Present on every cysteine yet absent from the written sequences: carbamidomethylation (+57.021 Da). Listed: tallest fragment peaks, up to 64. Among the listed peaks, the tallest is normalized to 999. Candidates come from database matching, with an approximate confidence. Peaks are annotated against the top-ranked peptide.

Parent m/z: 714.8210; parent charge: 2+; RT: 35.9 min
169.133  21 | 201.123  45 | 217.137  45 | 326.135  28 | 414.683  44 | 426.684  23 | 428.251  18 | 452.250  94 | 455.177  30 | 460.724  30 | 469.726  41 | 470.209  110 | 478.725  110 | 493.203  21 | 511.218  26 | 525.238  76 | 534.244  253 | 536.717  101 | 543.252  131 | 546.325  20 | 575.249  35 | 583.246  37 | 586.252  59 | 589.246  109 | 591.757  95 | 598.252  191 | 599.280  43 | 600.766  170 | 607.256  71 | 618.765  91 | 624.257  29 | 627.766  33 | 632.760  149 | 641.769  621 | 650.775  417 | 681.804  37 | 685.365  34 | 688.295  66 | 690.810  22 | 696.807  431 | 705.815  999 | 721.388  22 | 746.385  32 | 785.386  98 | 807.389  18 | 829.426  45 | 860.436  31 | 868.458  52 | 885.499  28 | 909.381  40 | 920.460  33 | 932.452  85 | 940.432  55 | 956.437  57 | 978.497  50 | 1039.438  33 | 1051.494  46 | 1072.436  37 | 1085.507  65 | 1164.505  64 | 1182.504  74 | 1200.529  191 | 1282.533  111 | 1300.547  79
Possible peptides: not identified
Observed mass: 1427.627 Da

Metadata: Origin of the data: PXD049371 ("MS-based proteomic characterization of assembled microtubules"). The material is from Bos taurus. The study examines whether GDP-tubulin can assemble into microtubules. Proteomics compares the protein content of tubulin purified from bovine brain (Total) with microtubules grown from stable GMPCPP seeds in the presence of GDP-tubulin or GTP-tubulin. The sample: material: purified brain tubulin; treatment: none (purified tubulin). The protease used was trypsin. Mass spectrometer used: Q Exactive HF.